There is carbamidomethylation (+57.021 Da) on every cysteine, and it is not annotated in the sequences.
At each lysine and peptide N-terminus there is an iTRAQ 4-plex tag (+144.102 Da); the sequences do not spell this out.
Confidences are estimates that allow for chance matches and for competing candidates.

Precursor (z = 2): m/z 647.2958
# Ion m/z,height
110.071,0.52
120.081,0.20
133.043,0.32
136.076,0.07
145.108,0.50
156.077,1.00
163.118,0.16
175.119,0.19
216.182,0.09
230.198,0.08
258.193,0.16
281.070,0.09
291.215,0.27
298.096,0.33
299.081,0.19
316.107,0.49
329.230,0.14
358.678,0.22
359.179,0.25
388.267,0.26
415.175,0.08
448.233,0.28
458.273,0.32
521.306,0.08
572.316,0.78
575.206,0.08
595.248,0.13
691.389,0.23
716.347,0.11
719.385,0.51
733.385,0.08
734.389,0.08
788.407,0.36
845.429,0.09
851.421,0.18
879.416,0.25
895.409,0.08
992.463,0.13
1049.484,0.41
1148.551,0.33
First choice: LAENFCVCH
Probability: 99%
Chemical formula: C52[13C]3H84N15[15N]O16S2; Calculated monoisotopic mass: 1292.5764 Da; Matched intensity: 61%; Neutral mass: 1292.577 Da; Peptide ends: one end was not made by the enzyme; Order not fixed by the main ion series: none
Assignments:
y1 156.077
b4 572.316
imm. H 110.071
b5 719.385
whole tag 145.108
y2 316.107
y2-H2O 298.096
b3 458.273
imm. C(cam) 133.043
b6 879.416
a5 691.389
imm. F 120.081
a6 851.421
b1 258.193
b2 329.230
y3 415.175
a1 230.198
y4 575.206

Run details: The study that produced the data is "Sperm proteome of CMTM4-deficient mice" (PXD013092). The sample was taken from Mus musculus. Recorded for this sample: material: sperm; itraq mix: Cmtm4 knockout and wild type. Digestion enzyme: trypsin. Instrument = Q Exactive.